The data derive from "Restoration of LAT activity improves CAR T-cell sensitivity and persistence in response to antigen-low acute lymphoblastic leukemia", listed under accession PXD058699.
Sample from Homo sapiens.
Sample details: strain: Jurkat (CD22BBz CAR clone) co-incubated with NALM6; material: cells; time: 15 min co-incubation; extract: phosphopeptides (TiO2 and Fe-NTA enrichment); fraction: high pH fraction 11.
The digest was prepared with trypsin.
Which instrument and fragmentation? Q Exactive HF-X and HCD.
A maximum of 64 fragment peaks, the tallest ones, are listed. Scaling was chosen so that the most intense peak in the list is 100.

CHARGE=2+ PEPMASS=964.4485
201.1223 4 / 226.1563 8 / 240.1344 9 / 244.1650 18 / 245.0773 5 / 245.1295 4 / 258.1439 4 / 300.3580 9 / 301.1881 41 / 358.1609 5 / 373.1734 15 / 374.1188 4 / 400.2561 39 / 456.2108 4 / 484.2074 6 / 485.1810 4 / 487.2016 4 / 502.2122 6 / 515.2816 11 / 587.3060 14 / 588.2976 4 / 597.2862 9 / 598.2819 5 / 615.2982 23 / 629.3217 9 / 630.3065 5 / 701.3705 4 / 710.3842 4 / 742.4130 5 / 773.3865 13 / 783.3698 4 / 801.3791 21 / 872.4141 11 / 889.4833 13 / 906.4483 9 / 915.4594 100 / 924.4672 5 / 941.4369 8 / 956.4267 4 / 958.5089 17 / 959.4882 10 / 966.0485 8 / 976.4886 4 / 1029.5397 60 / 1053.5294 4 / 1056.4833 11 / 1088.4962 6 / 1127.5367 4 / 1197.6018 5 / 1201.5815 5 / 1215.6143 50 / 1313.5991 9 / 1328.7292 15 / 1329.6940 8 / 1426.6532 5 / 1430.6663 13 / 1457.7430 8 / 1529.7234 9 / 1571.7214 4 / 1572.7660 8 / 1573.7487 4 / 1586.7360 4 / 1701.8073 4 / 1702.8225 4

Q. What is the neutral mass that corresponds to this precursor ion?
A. First m/z − 1.00728, then × 2: 1926.882 Da.

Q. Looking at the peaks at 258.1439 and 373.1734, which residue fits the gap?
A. Measured gap 115.0295 versus residue mass 115.0269: a match to aspartate (D).

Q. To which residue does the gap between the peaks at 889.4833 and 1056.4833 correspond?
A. The gap equals 167.0000 and corresponds to serine (S) with phosphorylation, which has a residue mass of 166.9984.

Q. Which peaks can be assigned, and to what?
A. y2-H2O 226.1563, b2-H2O 240.1344, y2 244.1650, int(ED) 245.0773, b2 258.1439, y3 301.1881, int(DEL) 358.1609, b3 373.1734, int(EDE) 374.1188, y4 400.2561, b4-H2O 484.2074, b4-NH3 485.1810, int(EDEL) 487.2016, b4 502.2122, y5 515.2816, a5 587.3060, b5-H2O 597.2862, b5-NH3 598.2819, b5 615.2982, y6 629.3217, y7 742.4130, a6 773.3865, b6-H2O 783.3698, b6 801.3791, b7 872.4141, y8 889.4833, precursor-H3PO4(2+) 915.4594, b8-H3PO4 941.4369, y9-H3PO4 958.5089, y10-H3PO4 1029.5397, y9 1056.4833, b9-H3PO4 1088.4962, b10-H3PO4 1201.5815, y11-H3PO4 1215.6143, y11 1313.5991, y12 1426.6532, b12-H3PO4 1430.6663, y13-H3PO4 1457.7430, b13-H3PO4 1529.7234, y14-H3PO4 1572.7660, b14-H3PO4 1586.7360, y15-H3PO4 1701.8073, y15-H3PO4 isotope 1702.8225

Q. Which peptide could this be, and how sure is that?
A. KEDELWAS(ph)FLNDVGPK, very strong, 99%

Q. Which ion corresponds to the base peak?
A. The peak at m/z 915.4594 belongs to precursor-H3PO4(2+), i.e. the whole peptide after loss of phosphoric acid.

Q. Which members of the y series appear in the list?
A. y2, y3, y4, y5, y6, y7, y8, y9, y11 and y12.

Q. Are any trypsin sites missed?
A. missed=1; after K1.